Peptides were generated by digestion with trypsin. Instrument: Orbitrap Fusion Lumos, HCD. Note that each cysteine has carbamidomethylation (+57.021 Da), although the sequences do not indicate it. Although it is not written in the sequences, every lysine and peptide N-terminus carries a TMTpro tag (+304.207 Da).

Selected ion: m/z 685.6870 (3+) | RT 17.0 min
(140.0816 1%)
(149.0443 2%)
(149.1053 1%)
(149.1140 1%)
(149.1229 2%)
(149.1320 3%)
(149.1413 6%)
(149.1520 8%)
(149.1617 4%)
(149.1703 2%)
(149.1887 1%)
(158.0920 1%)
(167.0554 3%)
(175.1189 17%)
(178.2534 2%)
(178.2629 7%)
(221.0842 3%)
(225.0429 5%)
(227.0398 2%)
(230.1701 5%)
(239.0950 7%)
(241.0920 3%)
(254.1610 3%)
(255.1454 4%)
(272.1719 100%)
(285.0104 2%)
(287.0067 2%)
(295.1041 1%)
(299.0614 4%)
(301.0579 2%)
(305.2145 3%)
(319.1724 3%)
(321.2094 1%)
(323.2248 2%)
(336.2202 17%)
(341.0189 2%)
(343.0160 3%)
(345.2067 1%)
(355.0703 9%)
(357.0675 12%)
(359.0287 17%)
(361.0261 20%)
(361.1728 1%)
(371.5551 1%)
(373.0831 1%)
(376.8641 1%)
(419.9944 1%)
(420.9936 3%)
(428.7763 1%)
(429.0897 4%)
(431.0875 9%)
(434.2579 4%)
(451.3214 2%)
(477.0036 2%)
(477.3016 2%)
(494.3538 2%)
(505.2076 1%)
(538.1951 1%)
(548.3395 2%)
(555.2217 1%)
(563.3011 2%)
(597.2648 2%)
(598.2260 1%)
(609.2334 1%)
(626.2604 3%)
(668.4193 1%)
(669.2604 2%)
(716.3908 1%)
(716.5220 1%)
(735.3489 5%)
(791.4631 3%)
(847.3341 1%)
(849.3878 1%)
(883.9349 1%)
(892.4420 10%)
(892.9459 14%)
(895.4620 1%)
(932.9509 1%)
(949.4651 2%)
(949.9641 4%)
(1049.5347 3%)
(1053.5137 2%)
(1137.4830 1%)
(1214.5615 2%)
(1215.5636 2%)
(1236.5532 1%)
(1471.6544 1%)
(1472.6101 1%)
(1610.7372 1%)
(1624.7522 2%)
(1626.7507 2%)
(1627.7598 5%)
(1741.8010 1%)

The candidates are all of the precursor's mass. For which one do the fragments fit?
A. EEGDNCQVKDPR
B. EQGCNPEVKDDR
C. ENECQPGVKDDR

Option A, EEGDNCQVKDPR.

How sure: very high, 99%
Peaks accounted for: y1-NH3 158.0920; y1 175.1189; y2-H2O 254.1610; y2-NH3 255.1454; y2 272.1719; whole tag 305.2145; b1 434.2579; b2 563.3011; b4 735.3489; b5 849.3878; b10-NH3^2 883.9349; b10^2 892.4420; b10^2 M+1 892.9459; b7 1137.4830; b8 1236.5532